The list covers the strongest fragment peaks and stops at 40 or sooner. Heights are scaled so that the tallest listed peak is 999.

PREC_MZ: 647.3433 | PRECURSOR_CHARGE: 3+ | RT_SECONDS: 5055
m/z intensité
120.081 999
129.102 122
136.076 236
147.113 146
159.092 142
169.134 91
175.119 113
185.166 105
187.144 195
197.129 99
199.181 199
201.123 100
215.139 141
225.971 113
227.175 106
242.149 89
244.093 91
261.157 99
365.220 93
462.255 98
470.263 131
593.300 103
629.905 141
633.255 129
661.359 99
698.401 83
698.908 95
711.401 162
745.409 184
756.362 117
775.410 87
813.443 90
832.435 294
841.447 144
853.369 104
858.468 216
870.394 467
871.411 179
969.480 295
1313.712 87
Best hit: LLNEIQFLVNYMDLSK
ID confidence: 99%
Chemical formula: C89H142N20O26S
Calculated monoisotopic mass: 1939.0125 Da
Precursor error: -2.3 ppm
Protein's organism: Scophthalmus maximus
Assignments:
120.081  imm F
129.102  y1-H2O
136.076  imm Y
147.113  y1
199.181  a2
201.123  int(LS)
227.175  b2
242.149  int(IQ)
244.093  int(NE)
462.255  y4
470.263  b4
593.300  y5
711.401  b6
756.362  y6
841.447  b7-NH3
853.369  y7-NH3
858.468  b7
870.394  y7
969.480  y8

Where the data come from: The sample analysed here came from Scophthalmus maximus. Enzyme used for proteolysis: trypsin. The instrument in this experiment was Q Exactive HF; ions were fragmented by HCD.